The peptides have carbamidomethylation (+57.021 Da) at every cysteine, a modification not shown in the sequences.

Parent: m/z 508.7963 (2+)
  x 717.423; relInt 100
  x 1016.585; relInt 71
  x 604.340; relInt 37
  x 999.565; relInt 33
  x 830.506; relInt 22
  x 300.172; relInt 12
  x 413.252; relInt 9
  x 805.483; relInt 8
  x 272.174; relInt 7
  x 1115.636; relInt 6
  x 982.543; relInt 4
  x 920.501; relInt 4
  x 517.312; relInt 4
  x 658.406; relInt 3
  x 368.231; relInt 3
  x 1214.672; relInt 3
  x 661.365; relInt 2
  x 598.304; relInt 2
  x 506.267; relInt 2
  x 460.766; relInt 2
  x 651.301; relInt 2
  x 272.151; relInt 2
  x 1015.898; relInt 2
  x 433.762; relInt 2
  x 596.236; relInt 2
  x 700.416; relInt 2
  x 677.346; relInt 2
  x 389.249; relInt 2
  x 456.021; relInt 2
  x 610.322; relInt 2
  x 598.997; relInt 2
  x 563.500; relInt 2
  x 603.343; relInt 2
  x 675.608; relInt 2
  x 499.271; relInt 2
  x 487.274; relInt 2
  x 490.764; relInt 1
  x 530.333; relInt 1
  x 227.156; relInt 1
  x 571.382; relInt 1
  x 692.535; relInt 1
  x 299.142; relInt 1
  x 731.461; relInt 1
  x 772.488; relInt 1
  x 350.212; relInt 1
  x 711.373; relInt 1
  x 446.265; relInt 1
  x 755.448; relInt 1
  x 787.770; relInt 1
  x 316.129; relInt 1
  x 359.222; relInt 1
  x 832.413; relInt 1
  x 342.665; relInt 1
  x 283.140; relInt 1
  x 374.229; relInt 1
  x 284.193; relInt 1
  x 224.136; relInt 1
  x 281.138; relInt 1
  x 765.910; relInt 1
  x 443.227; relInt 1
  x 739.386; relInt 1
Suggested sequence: WLLSQK(hib)R
Conf.: highly likely
Modified residues: hydroxyisobutyrylation on K6
Chemical formula: C47H77N13O12
Theoretical neutral mass: 1015.5815 Da
Mass error: -3.4 ppm
Explained intensity: 67%
Bonds covered: 5 of 6
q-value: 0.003
From protein: Solute carrier family 22 member 1 (Slc22a1, O08966)
Protein's organism: Mus musculus
Order not shown by the fragments: K6-R7
Fragment assignments: y2 at 389.25 | y3 at 517.31 | y4 at 604.34 | y5 at 717.42 | y6 at 830.51 | b2 at 300.17 | b3 at 413.25 | y5-H2O(2+) at 350.21 | a2 at 272.17 | precursor at 1016.59

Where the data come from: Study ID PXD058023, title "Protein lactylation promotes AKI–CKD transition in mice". The sample comes from Mus musculus. Recorded for this sample: material: kidney. Digestion protease: trypsin. The instrument was timsTOF Pro. Note that fragments of known charge are reported as if singly charged.